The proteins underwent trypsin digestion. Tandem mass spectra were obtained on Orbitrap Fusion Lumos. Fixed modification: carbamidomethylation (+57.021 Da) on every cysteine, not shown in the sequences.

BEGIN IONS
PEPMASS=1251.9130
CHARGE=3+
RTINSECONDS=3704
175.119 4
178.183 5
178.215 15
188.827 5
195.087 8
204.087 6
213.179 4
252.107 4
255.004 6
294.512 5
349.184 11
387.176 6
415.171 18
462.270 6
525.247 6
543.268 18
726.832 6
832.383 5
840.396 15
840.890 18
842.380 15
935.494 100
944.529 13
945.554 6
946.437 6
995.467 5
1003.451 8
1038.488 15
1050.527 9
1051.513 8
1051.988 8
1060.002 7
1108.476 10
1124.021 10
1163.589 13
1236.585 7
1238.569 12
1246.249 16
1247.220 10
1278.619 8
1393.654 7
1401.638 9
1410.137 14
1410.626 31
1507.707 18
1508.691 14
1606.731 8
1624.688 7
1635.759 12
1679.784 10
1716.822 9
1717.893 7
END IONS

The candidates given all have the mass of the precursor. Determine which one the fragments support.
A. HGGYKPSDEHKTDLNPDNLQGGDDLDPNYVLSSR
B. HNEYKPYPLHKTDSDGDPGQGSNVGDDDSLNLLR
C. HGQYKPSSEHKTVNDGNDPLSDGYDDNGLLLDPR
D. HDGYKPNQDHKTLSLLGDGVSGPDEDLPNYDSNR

A = HGGYKPSDEHKTDLNPDNLQGGDDLDPNYVLSSR. How many b and y ions match? 26 for A, 2 for B, 2 for C and 1 for D.

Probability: 99%
Fragment ions:
- 175.119: y1
- 349.184: y3
- 462.270: y4
- 935.494: y8
- 1050.527: y9
- 1163.589: y10
- 1278.619: y11
- 1393.654: y12
- 1507.707: y14
- 1635.759: y15
- 195.087: b2
- 252.107: b3
- 415.171: b4
- 543.268: b5
- 842.380: b8
- 1108.476: b10
- 1236.585: b11
- 726.832: b13^2
- 1679.784: b15
- 840.396: b15^2
- 946.437: b17^2
- 1003.451: b18^2
- 1060.002: b19^2
- 1124.021: b20^2
- 1238.569: b23^2
- 1410.137: b26^2
- 525.247: b5-H2O
- 1401.638: b26-NH3^2
- 387.176: a4
- 1246.249: prec-NH3^3
- 840.890: b15^2 M+1